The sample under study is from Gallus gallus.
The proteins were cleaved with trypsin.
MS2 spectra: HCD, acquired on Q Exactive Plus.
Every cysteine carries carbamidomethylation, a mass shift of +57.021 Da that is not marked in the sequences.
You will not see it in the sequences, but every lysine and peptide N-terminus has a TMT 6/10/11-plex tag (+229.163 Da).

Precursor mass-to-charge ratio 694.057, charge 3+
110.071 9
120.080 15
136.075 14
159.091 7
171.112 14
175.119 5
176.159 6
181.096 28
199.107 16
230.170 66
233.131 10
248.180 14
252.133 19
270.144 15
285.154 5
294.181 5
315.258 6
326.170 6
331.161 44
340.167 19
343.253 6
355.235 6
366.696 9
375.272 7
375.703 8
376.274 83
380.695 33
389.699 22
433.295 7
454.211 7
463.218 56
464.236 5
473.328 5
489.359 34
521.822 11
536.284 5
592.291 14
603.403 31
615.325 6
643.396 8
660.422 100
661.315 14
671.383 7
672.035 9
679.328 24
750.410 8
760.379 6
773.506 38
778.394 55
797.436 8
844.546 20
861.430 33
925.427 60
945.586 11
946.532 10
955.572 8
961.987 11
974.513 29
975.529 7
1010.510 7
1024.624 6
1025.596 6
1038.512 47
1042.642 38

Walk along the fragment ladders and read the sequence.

Precursor neutral mass is 2079.149 Da (m/z 694.057, charge state 3+).

For the y series, read from the C-terminus and start from water plus a proton (19.018):
y1 376.274: +357.256 = K(+229.16)
y2 489.359: +113.085 = L/I
y3 603.403: +114.044 = N
y4 660.422: +57.019 = G
y5 773.506: +113.084 = L/I
y6 844.546: +71.040 = A
y7 945.586: +101.040 = T
y8 1042.642: +97.056 = P
Final y -> MH+: 1037.51 = residues not identified by this step

b ladder from the N-terminus, baseline proton = 1.007:
b2 464.236: +463.229 = possibly M(+15.99) + S, after taking off the terminal +229.16 (order not shown)
b3 592.291: +128.055 = Q
b4 679.328: +87.037 = S
b5 778.394: +99.066 = V
b6 925.427: +147.033 = M(+15.99)
b7 1038.512: +113.085 = L/I

From these steps alone: {463.229}QSVM[+15.9949]LPTALGNLK. L = Leu or Ile.

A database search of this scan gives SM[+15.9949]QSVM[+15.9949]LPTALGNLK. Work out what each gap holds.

463.229: [+229.1629]-SM[+15.9949], 463.230 by calculation
Total: 2079.147 Da calculated, 2079.149 Da from the precursor.

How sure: 99%
Assignments: 660.422 is y4 | 376.274 is y1 | 230.170 is cleaved tag | 925.427 is b6 | 778.394 is b5 | 1038.512 is b7 | 1042.642 is y8 | 773.506 is y5 | 489.359 is y2 | 861.430 is b6-CH4SO | 603.403 is y3 | 974.513 is b7-CH4SO | 181.096 is internal PT-H2O | 679.328 is b4 | 844.546 is y6 | 252.133 is internal PTA-H2O | 199.107 is internal PT | 270.144 is internal PTA | 661.315 is b4-H2O | 171.112 is internal LG | 592.291 is b3 | 521.822 is y8 2+ | 945.586 is y7 | 643.396 is y4-NH3 | 760.379 is b5-H2O | 1024.624 is y8-H2O | 615.325 is b4-CH4SO | 464.236 is b2 | 285.154 is internal LGN